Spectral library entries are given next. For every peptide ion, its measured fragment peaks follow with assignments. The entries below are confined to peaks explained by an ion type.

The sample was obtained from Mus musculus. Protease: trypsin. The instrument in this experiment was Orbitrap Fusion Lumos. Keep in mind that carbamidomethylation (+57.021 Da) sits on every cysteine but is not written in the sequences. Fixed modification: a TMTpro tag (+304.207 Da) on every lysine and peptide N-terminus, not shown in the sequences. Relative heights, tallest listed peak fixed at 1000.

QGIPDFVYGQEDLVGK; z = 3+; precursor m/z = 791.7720
(101.072,193) [Imm-Q]
(120.081,445) [Imm-F]
(136.076,499) [Imm-Y]
(305.216,726) [whole tag]
(349.152,96) [internal YGQ]
(430.161,61) [internal GQED]
(433.279,193) [b1]
(451.322,699) [y1]
(490.298,352) [b2]
(508.343,892) [y2]
(575.383,336) [a3]
(603.381,1000) [b3]
(607.411,359) [y3]
(815.461,409) [b5]
(962.527,254) [b6]
(963.533,282) [b6 isotope]
(964.565,139) [y6]
(1061.609,165) [b7]
Probability: 0.99

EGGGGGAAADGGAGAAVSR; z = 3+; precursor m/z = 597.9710
(175.121,151) [y1]
(560.318,289) [y6]
(631.353,139) [y7]
(688.374,115) [y8]
(719.369,1000) [b6]
(745.398,512) [y9]
(762.413,96) [a7]
(790.409,353) [b7]
(842.427,94) [y10-H2O]
(860.429,242) [y10]
(931.459,167) [y11]
Probability: 0.99